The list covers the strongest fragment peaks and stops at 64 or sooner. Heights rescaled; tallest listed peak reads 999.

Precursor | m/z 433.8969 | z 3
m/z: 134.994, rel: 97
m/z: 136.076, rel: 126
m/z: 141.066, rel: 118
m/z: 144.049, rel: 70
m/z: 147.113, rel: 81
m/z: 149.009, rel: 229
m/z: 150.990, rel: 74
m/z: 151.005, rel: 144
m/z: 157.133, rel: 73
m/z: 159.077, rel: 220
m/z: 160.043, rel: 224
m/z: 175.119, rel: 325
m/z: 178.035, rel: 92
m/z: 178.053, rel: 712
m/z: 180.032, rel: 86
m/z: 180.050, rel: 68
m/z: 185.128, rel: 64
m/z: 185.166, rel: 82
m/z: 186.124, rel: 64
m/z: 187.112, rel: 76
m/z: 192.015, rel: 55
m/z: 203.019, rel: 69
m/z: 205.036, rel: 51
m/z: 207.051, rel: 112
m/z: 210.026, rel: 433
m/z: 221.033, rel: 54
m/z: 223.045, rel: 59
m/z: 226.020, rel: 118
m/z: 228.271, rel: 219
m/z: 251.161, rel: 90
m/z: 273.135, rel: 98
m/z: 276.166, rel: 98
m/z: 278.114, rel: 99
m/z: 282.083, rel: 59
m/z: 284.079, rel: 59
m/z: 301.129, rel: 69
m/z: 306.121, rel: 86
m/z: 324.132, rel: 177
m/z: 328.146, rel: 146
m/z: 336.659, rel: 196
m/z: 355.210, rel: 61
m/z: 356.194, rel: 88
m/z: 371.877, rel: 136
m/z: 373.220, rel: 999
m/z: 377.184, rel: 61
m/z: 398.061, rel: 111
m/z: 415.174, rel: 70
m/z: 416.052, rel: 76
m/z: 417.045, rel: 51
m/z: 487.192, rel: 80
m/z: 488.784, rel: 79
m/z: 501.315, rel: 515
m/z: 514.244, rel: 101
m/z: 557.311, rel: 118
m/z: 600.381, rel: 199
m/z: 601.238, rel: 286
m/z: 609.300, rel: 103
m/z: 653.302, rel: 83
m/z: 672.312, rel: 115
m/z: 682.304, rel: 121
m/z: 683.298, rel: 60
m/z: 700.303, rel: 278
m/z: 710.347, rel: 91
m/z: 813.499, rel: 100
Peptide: GEHYNVVKPTR, confident, 99%
Mods: none; Chemical formula: C57H90N18O17; Calculated monoisotopic mass: 1298.6731 Da; Error: -3.3 ppm; Intensity explained: 52%; Backbone bonds with an ion: 9 of 10; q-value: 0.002; Precursor neutral mass: 1298.669 Da
Fragment annotation:
| m/z | ion |
|---|---|
| 175.119 | y1 |
| 276.166 | y2 |
| 373.220 | y3 |
| 187.112 | y3 2+ |
| 501.315 | y4 |
| 251.161 | y4 2+ |
| 600.381 | y5 |
| 813.499 | y7 |
| 488.784 | y8 2+ |
| 557.311 | y9 2+ |
| 371.877 | y9 3+ |
| 324.132 | b3 |
| 487.192 | b4 |
| 601.238 | b5 |
| 700.303 | b6 |
| 355.210 | y3-H2O |
| 356.194 | y3-NH3 |
| 306.121 | b3-H2O |
| 682.304 | b6-H2O |
| 159.077 | a2 |
| 672.312 | a6 |
| 273.135 | internal-HY-CO |
| 278.114 | internal-YN |
| 301.129 | internal-HY |
| 377.184 | internal-YNV |
| 415.174 | internal-HYN |
| 514.244 | internal-HYNV |
| 136.076 | imm. Y |

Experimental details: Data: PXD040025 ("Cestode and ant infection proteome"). This sample is of Temnothorax nylanderi origin. Cleavage enzyme: trypsin. Note that the data were acquired on Q Exactive HF with HCD fragmentation.